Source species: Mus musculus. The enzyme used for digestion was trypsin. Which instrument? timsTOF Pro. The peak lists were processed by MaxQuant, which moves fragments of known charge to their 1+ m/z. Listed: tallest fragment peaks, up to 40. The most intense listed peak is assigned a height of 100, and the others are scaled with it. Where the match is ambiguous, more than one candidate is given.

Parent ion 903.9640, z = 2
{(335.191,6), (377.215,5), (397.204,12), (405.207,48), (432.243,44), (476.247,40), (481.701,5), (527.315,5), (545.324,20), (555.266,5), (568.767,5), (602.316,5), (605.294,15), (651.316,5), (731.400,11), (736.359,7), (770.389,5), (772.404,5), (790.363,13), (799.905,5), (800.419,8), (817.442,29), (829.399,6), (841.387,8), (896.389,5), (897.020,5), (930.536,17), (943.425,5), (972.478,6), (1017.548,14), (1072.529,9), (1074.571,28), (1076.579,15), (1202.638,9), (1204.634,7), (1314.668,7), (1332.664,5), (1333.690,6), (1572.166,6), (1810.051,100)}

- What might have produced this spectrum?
  [-17.0265]-QPPVAEQGSLSGQLPSTK
Match confidence: confident

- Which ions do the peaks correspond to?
  335.191: y3, 432.243: y4, 545.324: y5, 817.442: y8, 930.536: y9, 1017.548: y10, 1074.571: y11, 1202.638: y12, 799.905: y16^2+, 405.207: b4, 476.247: b5, 605.294: b6, 790.363: b8, 527.315: y5-18, 800.419: y8-17, 1314.668: y13-17, 972.478: b10-18, 377.215: a4, 397.204: int. PVAE

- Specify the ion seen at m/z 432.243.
  Peak at m/z 432.243, assigned y4: the last 4 residues (PSTK), charge 1+.

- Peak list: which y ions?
  y3, y4, y5, y8, y9, y10, y11, y12 and y16.

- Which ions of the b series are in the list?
  b4, b5, b6 and b8.

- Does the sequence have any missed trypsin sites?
  No missed cleavages.